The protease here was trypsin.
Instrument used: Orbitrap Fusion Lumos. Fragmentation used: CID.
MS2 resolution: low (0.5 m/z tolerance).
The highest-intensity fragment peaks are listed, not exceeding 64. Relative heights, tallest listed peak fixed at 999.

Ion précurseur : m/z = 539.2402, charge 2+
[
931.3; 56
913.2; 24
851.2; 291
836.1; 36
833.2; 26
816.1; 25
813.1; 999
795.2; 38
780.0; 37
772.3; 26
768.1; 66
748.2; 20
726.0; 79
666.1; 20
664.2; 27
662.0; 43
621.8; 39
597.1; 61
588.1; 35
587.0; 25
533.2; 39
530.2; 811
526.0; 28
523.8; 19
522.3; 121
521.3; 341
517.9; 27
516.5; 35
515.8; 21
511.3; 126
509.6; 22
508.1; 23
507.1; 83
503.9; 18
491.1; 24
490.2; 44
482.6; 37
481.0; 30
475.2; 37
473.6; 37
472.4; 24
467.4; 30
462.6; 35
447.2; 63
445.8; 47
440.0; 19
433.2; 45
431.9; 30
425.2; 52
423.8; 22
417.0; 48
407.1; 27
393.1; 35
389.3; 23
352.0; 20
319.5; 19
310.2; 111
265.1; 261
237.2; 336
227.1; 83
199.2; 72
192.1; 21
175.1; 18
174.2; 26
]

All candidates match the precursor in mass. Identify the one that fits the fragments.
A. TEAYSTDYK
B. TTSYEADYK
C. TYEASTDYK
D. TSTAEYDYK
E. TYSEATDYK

E = TYSEATDYK. Matched b and y ions per candidate: 6 for A, 4 for B, 8 for C, 6 for D and 12 for E.

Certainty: 0.99
Peak annotations:
  237.2 a2
  265.1 b2
  310.2 y2
  352.0 b3
  425.2 y3
  481.0 b4
  530.2 parent-H2O(2+)
  597.1 y5
  768.1 b7
  795.2 y7-H2O
  813.1 y7
  931.3 b8